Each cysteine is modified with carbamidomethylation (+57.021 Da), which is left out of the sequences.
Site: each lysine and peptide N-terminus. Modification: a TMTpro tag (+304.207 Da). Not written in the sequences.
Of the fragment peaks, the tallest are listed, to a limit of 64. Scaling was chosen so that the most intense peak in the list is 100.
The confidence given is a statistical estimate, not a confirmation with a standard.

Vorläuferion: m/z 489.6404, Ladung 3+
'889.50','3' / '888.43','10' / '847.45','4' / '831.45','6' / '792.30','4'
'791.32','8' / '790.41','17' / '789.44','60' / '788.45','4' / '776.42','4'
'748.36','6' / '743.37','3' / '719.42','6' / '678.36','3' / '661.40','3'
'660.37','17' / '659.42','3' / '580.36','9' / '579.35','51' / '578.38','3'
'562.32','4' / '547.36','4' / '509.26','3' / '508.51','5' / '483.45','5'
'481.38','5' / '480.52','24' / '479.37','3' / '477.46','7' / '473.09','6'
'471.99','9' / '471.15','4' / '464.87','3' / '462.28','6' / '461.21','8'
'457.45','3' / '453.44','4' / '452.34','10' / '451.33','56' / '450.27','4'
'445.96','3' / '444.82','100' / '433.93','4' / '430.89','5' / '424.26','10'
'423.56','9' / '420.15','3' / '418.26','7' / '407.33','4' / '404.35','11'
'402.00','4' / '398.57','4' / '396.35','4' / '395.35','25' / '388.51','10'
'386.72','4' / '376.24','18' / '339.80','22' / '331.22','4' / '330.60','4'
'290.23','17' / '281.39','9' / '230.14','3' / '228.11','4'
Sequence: EIIEVQK
ID confidence: almost certain
Could also be: -
Mods: only the fixed ones; Elemental formula: C54[13C]14H117N11[15N]4O19; Calculated mass: 1465.9001 Da; Error: -0.5 ppm; Backbone bonds with an ion: 5 of 6; Observed mass: 1465.899 Da; Residues the ladder does not order: E1-I2
Marked peaks: 290.23 = y2 2+; 339.80 = y3 2+; 395.35 = b4 2+ or y4-H2O 2+; 404.35 = y4 2+; 444.82 = b5 2+; 451.33 = y1; 452.34 = y1 M+1; 461.21 = y5 2+; 547.36 = b2; 562.32 = y2-NH3; 579.35 = y2; 580.36 = y2 M+1; 660.37 = b3; 678.36 = y3; 789.44 = b4; 790.41 = b4 M+1; 888.43 = b5; 889.50 = b5 M+1

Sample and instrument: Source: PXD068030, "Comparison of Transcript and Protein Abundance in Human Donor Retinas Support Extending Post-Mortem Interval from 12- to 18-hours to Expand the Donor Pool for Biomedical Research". The sample was prepared from Homo sapiens. Experimental condition: material: retina (macular punch inferior to fovea); mixed in multiplex: post-mortem interval 12 h and 18 h, 7 donors; fraction: high pH fraction 23% acetonitrile. Digestion protease: trypsin. Fragmentation: CID; instrument: Orbitrap Eclipse. Fragment tolerance: 0.5 m/z.